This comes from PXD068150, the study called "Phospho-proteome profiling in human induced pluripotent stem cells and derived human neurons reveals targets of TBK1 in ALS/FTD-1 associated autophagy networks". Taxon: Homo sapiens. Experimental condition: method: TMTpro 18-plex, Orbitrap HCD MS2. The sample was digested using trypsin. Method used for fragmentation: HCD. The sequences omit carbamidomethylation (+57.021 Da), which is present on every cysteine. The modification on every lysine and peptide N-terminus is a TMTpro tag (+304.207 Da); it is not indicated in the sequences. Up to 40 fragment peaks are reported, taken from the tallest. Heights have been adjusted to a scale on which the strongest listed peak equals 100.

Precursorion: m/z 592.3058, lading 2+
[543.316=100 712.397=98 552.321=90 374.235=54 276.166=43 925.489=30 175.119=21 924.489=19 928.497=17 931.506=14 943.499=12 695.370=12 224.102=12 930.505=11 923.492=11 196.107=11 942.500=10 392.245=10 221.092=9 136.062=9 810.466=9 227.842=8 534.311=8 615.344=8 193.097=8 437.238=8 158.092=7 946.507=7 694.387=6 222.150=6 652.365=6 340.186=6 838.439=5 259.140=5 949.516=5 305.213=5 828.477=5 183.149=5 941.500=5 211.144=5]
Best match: S[Phospho]PPLETR
How sure: 0.99
Mods: phosphorylation on S1
Monoisotopic mass: 1182.5970 Da
Precursor mass error: +0.0 ppm
Bond coverage: 4 of 6
Protein match: Transcription regulator protein BACH2 (BACH2, Q9BYV9)
Precursor neutral mass: 1182.597 Da
Peak annotations: [(158.09, "y1-NH3"), (175.12, "y1"), (183.15, "int(PL-CO)"), (211.14, "int(PL)"), (259.14, "y2-NH3"), (276.17, "y2"), (305.21, "tag ion"), (340.19, "int(PLE)"), (437.24, "int(PPLE)"), (543.32, "prec-H3PO4^2+"), (615.34, "y5"), (694.39, "y6-H2O"), (695.37, "y6-NH3"), (712.40, "y6"), (810.47, "b5-H3PO4")]